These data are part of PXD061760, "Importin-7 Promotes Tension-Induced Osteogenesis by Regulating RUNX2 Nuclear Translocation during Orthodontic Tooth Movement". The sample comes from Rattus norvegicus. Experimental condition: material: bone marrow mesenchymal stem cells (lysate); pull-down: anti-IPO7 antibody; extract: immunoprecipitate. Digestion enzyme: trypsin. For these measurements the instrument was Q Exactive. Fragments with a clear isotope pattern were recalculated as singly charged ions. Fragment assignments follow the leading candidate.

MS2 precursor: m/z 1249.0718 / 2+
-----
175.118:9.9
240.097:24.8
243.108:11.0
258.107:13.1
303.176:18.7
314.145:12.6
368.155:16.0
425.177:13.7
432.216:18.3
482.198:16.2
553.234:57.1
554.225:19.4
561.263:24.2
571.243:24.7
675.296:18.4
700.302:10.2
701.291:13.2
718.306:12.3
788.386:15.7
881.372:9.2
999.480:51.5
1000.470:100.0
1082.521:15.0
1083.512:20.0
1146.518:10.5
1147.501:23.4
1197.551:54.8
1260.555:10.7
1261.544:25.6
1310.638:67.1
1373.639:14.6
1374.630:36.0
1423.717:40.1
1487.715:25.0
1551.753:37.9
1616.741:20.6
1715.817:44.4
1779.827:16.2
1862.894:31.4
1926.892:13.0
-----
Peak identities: 175.12 [y1], 240.10 [b2-H2O], 243.11 [internal-QN], 258.11 [b2], 303.18 [y2], 314.15 [internal-QNA], 368.16 [b3-H2O], 432.22 [y3], 482.20 [b4-H2O], 553.23 [b5-H2O], 554.23 [b5-NH3], 561.26 [y4], 571.24 [b5], 675.30 [y5], 700.30 [b6-H2O], 701.29 [b6-NH3], 718.31 [b6], 788.39 [y6], 881.37 [b7], 999.48 [y16++], 1000.47 [y8], 1147.50 [y9], 1197.55 [y10-CH4SO], 1261.54 [y10], 1374.63 [y11], 1423.72 [y12-CH4SO], 1487.72 [y12], 1616.74 [y13], 1715.82 [y14-CH4SO], 1779.83 [y14], 1862.89 [y15-CH4SO], 1926.89 [y15]
Match: EQQNAFYEILNM[Oxidation]PN[Deamidated]LNEEQR
Match confidence: 0.60
Lower-ranked matches: EQQNAFYEILN[Deamidated]M[Oxidation]PNLNEEQR (confidence 0.35)
From protein: Immunoglobulin G-binding protein A (spa, P38507)
Residues: 161-180
Measured neutral mass: 2496.129 Da